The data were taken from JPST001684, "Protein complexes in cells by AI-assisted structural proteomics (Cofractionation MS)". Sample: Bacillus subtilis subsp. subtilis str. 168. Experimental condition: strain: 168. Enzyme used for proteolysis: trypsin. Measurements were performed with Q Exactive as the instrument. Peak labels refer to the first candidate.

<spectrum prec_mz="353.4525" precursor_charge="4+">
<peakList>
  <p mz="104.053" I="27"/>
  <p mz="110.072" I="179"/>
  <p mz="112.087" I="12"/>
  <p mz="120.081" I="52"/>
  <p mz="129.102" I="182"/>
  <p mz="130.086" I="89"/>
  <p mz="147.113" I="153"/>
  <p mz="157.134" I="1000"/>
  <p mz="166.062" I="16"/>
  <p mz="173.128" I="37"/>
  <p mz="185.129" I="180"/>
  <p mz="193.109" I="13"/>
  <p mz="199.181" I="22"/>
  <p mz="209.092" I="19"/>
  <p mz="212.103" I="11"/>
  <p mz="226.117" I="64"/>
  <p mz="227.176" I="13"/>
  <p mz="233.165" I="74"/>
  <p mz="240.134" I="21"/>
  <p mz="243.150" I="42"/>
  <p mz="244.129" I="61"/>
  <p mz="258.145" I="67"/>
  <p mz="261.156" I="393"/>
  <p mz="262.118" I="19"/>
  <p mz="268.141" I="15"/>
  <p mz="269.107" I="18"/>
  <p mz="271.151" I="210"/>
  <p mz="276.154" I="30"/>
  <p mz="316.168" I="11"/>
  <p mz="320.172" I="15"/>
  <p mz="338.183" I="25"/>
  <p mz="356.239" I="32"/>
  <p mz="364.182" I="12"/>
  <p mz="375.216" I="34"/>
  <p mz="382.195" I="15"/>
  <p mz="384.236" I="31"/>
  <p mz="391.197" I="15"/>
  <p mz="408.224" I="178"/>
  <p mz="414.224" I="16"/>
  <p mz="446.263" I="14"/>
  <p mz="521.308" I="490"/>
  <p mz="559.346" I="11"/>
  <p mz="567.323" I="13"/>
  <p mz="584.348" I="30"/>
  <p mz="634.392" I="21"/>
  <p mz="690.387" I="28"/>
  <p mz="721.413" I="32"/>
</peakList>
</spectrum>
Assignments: 104.053: M immonium; 110.072: H immonium; 112.087: R-NH3 immonium; 129.102: y1-H2O+; 130.086: y1-NH3+; 147.113: y1+; 258.145: y2-H2O+; 271.151: b2+; 276.154: y2+; 316.168: MLA internal; 320.172: SIH-H2O internal; 338.183: SIH internal; 356.239: a3+; 384.236: b3+; 414.224: y7++; 446.263: y4+; 559.346: y5+; 567.323: b5-NH3+; 584.348: b5+; 690.387: y6+; 721.413: b6+
Best hit: RNISIHMLAVEK
Match confidence: 0.99
Modified residues: none | Elemental formula: C61H107N19O17S | Mass error: -0.3 ppm | Intensity explained: 30% | Bond coverage: 8 of 11 | Order not fixed by the main ion series: R1-N2, S4-I5, A9-V10